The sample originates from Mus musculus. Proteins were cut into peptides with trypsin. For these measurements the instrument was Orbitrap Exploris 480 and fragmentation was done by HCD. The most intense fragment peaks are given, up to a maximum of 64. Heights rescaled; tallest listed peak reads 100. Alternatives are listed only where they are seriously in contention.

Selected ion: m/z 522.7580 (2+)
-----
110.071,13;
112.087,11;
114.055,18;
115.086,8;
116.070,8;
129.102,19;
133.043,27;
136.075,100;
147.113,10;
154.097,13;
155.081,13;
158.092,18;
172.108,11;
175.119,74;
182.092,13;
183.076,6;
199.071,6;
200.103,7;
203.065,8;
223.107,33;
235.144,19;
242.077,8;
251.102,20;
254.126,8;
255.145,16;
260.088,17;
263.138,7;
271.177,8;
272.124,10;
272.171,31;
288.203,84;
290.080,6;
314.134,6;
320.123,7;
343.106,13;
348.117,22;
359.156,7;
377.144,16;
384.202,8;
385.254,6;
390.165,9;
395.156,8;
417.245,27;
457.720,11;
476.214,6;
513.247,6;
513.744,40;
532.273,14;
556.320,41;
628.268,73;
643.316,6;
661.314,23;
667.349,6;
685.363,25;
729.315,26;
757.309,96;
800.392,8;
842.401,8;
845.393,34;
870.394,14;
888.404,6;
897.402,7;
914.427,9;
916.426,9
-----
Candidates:
  (+42.01)-ANREDEIR | firm
Formula: C41H69N15O17; Calculated mass: 1043.4996 Da; Precursor mass error: +1.8 ppm; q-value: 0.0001
Fragment annotation: immonium R-NH3 at 112.087 | b1 at 114.055 | y1-NH3 at 158.092 | y1 at 175.119 | a2 at 200.103 | y2-NH3 at 271.177 | y2 at 288.203 | b3 at 384.202 | y3 at 417.245 | y7-NH3++ at 457.720 | y4 at 532.273 | b5 at 628.268 | y5 at 661.314 | a6 at 729.315 | b6 at 757.309 | y6-NH3 at 800.392 | a7 at 842.401 | b7 at 870.394 | y7-NH3 at 914.427